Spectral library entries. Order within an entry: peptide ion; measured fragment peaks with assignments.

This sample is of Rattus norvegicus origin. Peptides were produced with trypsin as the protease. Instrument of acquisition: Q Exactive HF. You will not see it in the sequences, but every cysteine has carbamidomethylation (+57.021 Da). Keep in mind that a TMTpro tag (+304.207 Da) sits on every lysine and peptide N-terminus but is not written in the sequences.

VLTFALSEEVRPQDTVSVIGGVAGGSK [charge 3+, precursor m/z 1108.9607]
230.170[253] 233.180[117] 305.214[220] [tag ion] 376.288[198] [a1] 404.283[718] [b1] 451.320[256] [y1]
517.367[342] [b2] 538.352[145] [y2] 595.374[185] [y3] 618.415[257] [b3] 652.395[565] [y4] 723.433[540] [y5]
765.484[210] [b4] 836.520[341] [b5] 879.523[203] [y7] 936.544[685] [y8] 949.604[252] [b6] 1049.628[340] [y9]
1235.730[175] [y11] 1294.723[172] [b9] 1435.846[254] [y13] 1532.864[108] [b11-NH3] 1549.892[318] [b11] 1775.985[111] [y16]
1890.030[864] [b14] 1991.078[108] [b15] 2031.153[410] [y18] 2090.146[194] [b16] 2153.098[239] 2160.191[197] [y19]
2177.180[343] [b17] 2248.254[110] [a18] 2258.234[240] [b18-H2O] 2276.245[355] [b18] 2376.269[240] [y21] 2389.330[495] [b19]
2446.351[196] [b20] 2489.356[193] [y22] 2503.375[379] [b21] 2560.397[270] [y23] 2602.442[379] [b22] 2673.479[300] [b23]
2707.459[278] [y24] 2730.502[118] [b24] 2787.538[126] [b25] 2808.509[365] [y25] 2921.592[695] [y26] 3020.661[183]
3091.695[105] 3094.700[319] 3145.718[264] 3150.729[432] 3163.730[2102] 3168.745[3247]
3279.841[201] 3306.856[516] 3323.863[10000]
Estimated probability: 99%

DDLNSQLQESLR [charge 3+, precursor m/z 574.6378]
110.071[306] 120.081[541] 157.061[347] 158.092[528] [y1-NH3] 175.119[2260] [y1] 184.072[455] [internal NS-H2O]
197.129[275] 202.082[637] [internal NS] 216.098[691] [internal SQ] 230.170[293] 242.150[381] [internal QL] 258.108[246] [internal QE]
271.177[292] [y2-NH3] 288.203[396] [y2] 292.672[295] 301.677[278] 305.215[326] [tag ion] 307.667[296] [y5-H2O(2+)]
322.241[413] 348.257[385] 358.209[285] [y3-NH3] 375.235[1672] [y3] 420.241[914] [b1] 424.726[295]
486.267[360] [y4-H2O] 504.278[2603] [y4] 534.264[586] 535.268[10000] [b2] 614.326[617] [y5-H2O] 615.309[1532] [y5-NH3]
620.357[640] [a3] 632.336[5718] [y5] 647.349[330] 648.352[5586] [b3] 665.379[439] 678.400[297]
710.382[251] 734.401[375] [a4] 745.420[6265] [y6] 762.395[2917] [b4] 826.470[279] 831.416[1797] [b5-H2O]
849.427[1508] [b5] 855.468[453] [y7-H2O] 856.452[1448] [y7-NH3] 873.479[1328] [y7] 925.473[299] 932.462[243]
943.486[311] [y8-NH3] 949.493[244] [a6] 959.472[509] [b6-H2O] 960.518[1520] [y8] 970.492[390] 977.485[699] [b6]
986.513[1127] 987.513[3269] 990.525[1194] 991.529[1259] 992.530[2839] 1015.510[480]
1074.554[428] [y9] 1122.693[364] 1129.629[253] 1147.649[5063]
Estimated probability: 99%